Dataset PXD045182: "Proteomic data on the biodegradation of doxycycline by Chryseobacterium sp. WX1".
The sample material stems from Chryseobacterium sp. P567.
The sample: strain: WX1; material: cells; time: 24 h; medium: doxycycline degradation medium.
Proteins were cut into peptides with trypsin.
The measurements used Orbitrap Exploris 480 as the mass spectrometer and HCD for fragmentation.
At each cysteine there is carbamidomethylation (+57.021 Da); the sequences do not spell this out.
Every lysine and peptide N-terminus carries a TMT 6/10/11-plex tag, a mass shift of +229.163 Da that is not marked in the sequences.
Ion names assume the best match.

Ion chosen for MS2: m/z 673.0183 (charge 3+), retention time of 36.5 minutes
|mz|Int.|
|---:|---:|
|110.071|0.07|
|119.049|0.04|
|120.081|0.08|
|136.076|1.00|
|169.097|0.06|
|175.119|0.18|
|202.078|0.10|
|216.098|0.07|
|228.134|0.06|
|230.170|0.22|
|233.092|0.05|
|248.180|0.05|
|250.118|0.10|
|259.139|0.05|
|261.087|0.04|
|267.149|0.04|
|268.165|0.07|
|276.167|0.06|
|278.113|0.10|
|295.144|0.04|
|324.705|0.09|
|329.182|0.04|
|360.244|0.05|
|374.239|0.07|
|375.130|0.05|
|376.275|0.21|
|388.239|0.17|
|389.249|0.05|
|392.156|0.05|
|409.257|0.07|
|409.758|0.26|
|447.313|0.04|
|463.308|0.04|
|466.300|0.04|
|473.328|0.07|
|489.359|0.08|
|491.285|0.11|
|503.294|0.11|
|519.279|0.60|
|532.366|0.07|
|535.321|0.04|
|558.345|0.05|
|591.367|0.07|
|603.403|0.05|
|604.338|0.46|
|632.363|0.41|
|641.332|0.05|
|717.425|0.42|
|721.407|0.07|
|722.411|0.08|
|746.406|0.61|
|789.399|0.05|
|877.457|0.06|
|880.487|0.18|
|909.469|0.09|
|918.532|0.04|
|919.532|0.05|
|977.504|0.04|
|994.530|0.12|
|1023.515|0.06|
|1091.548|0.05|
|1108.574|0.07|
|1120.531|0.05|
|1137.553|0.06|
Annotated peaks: 175.119 (y(1) +R) | 276.167 (y(2) +T) | 389.249 (y(3) +L) | 503.294 (y(4) +N) | 604.338 (y(5) +T) | 717.425 (y(6) +I) | 880.487 (y(7) +Y) | 994.530 (y(8) +N) | 1108.574 (y(9) +N) | 388.239 (b(2) +GT) | 519.279 (b(3) +M) | 632.363 (b(4) +I) | 746.406 (b(5) +N) | 909.469 (b(6) +Y) | 1023.515 (b(7) +N) | 1137.553 (b(8) +N) | 259.139 (y(2)-NH3) | 977.504 (y(8)-NH3) | 1091.548 (y(9)-NH3) | 1120.531 (b(8)-NH3) | 360.244 (a(2)) | 491.285 (a(3)) | 216.098 (internal TN) | 228.134 (internal IN) | 250.118 (internal NY-CO) | 278.113 (internal NY) | 329.182 (internal ITN) | 392.156 (internal NYN) | 136.076 (imm Y) | 230.170 (intact tag)
Peptide matches: {"GTMINYNNYITNLTR": "very strong, 99%"}
Mods: only the fixed ones
Calculated mass: 2016.0302 Da
Precursor mass error: +1.4 ppm
Intensity explained: 70%
Bonds covered: 13 of 14
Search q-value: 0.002
From protein: SCP domain-containing protein (EU348_15680, A0A411DQ95)
Position in protein: 114-128
Order taken from the database: G1-T2